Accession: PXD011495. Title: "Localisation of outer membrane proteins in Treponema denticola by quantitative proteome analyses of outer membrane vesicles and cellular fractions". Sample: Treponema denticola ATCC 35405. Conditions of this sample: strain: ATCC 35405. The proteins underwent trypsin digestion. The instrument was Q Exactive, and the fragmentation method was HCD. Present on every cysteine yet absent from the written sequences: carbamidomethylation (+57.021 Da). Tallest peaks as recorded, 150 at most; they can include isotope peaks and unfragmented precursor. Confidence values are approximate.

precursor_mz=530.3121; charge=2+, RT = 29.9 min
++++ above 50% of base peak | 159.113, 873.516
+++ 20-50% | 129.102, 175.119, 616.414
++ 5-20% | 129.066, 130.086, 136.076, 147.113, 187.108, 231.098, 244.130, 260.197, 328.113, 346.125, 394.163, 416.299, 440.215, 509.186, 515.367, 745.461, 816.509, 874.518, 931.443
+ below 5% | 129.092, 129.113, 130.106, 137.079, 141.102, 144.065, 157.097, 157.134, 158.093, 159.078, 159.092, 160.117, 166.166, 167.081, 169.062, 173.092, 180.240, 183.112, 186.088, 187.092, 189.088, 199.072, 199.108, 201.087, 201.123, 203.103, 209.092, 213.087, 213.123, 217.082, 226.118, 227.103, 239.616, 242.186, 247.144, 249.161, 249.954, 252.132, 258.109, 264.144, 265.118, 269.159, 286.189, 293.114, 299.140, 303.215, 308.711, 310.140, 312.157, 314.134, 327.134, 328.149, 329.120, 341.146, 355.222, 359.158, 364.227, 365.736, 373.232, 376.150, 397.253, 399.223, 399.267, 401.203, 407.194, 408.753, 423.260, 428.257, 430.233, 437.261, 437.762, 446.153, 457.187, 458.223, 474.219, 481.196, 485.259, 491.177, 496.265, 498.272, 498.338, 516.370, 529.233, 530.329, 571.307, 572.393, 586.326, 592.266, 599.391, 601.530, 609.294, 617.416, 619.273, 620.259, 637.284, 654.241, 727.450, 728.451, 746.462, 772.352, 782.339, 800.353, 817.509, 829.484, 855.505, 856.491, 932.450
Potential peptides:
* SVGAETVIKR 0.99
Chemical formula: C45H82N14O15
Calculated monoisotopic mass: 1058.6084 Da
Mass error: +1.2 ppm
Share of listed intensity explained: 68%
Protein match: Ornithine cyclodeaminase (arcB, Q73J22)
Residues: 18-27
Taxon: Treponema denticola
Measured neutral mass: 1058.610 Da
Residues the ladder does not order: S1-V2
Annotated peaks:
129.066: GA internal
129.102: VG-28 internal
129.113: imm. R
130.106: VG-28 internal+i
157.097: VG internal
158.093: y1-17
159.113: a2
160.117: a2+i
173.092: AE-28 internal
175.119: y1
183.112: TV-18 internal
187.108: b2
201.087: AE internal
201.123: TV internal
203.103: ET-28 internal
213.087: ET-18 internal
226.118: b3-18
231.098: ET internal
242.186: IK internal
244.130: b3
258.109: GAE internal
286.189: y2-17
303.215: y2
308.711: y5^2
359.158: GAET internal
364.227: y6-18^2
373.232: y6^2
401.203: AETV internal
408.753: y7^2
416.299: y3
428.257: y8-18^2
437.261: y8^2
437.762: y8^2+i
498.338: y4-17
515.367: y4
516.370: y4+i
599.391: y5-17
616.414: y5
617.416: y5+i
727.450: y6-18
728.451: y6-18+i
745.461: y6
746.462: y6+i
855.505: y8-18
856.491: y8-17
873.516: y8
874.518: y8+i
Looks chimeric with: KDTEYYLK/2 at m/z 530.27, with y1 147.113, y2 260.197, y3 423.260, b4 474.219, y4 586.326, b5 637.284, b6 800.353, y7 931.443